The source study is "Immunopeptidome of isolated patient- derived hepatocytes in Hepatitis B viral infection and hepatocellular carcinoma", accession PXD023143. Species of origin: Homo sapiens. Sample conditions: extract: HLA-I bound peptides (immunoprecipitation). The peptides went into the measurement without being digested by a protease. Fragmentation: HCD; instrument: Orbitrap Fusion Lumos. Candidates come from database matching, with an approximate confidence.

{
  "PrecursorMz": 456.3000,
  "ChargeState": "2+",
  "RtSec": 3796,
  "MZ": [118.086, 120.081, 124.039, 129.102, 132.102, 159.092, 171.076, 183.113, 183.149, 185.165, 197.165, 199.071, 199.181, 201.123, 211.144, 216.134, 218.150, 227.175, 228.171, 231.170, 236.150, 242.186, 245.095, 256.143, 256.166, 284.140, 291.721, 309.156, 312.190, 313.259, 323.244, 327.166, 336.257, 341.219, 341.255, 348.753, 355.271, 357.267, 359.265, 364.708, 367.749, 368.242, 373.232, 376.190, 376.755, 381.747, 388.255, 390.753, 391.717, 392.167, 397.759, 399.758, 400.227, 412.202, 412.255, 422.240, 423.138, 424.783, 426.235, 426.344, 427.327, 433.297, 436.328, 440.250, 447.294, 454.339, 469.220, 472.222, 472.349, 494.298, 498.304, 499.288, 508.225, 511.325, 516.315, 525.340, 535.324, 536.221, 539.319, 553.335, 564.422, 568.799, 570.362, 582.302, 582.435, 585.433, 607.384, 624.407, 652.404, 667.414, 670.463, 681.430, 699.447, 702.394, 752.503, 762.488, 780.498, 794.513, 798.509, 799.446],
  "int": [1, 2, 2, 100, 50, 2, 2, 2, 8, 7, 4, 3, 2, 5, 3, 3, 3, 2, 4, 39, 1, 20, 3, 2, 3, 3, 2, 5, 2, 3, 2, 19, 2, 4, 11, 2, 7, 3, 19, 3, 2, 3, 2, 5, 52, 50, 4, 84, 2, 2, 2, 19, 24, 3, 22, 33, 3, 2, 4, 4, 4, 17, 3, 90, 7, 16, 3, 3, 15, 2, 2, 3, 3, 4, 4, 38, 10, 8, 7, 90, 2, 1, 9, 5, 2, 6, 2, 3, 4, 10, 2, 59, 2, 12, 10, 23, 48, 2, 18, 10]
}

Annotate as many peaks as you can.
132.10 = y1, 231.17 = y2, 359.27 = y3, 472.35 = y4, 585.43 = y5, 357.27 = y6²⁺, 199.07 = b2, 327.17 = b3, 440.25 = b4, 553.34 = b5, 681.43 = b6, 341.22 = b6²⁺, 780.50 = b7, 390.75 = b7²⁺, 341.26 = y3-H2O, 454.34 = y4-H2O, 348.75 = y6-NH3²⁺, 309.16 = b3-H2O, 422.24 = b4-H2O, 535.32 = b5-H2O, 762.49 = b7-H2O, 381.75 = b7-H2O²⁺, 171.08 = a2, 412.26 = a4, 525.34 = a5, 752.50 = a7, 447.29 = precursor-H2O²⁺, 199.18 = internal IL-CO, 216.13 = internal SK, 227.18 = internal IL, 228.17 = internal KV, 242.19 = internal KI, 355.27 = internal KIL

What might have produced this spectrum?
(pyro)-QSKILKVI (confident)

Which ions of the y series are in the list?
y1, y2, y3, y4, y5 and y6.

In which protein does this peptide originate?
Heat shock protein HSP 90-alpha (HSP90AA1, P07900), residues 405 to 412; the same sequence is also encoded elsewhere (other genes: 1).